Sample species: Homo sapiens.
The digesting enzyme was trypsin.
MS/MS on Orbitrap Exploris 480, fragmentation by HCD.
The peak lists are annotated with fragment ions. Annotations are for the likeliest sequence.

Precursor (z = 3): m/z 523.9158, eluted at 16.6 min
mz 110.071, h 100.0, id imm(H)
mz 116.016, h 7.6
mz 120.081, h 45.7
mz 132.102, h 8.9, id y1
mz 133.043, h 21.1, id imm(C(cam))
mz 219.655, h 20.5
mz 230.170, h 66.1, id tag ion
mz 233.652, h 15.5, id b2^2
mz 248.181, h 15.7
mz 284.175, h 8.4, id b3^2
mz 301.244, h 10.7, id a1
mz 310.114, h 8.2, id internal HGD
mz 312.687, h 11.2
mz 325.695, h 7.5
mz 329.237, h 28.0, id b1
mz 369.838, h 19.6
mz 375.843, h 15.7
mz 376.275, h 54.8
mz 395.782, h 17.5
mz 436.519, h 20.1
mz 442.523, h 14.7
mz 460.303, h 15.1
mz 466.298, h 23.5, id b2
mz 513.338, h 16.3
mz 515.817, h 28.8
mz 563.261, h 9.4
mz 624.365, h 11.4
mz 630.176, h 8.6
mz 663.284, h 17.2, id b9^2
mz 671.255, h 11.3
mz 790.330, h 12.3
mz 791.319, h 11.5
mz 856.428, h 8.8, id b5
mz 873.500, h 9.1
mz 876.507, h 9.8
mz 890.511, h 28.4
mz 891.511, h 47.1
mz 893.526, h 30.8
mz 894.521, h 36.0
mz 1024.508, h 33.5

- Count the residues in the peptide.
  11 residues long.

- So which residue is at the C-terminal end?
  Leucine or isoleucine, L/I.

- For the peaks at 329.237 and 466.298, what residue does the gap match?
  The residue mass of histidine (H) is 137.059, which matches the gap of 137.061.

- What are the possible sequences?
  [+229.1629]-VHTEC[+57.0215]C[+57.0215]HGDLL
Estimated confidence: confident

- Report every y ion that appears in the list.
  y1.

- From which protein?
  Albumin (ALB, P02768), residues 265 to 275.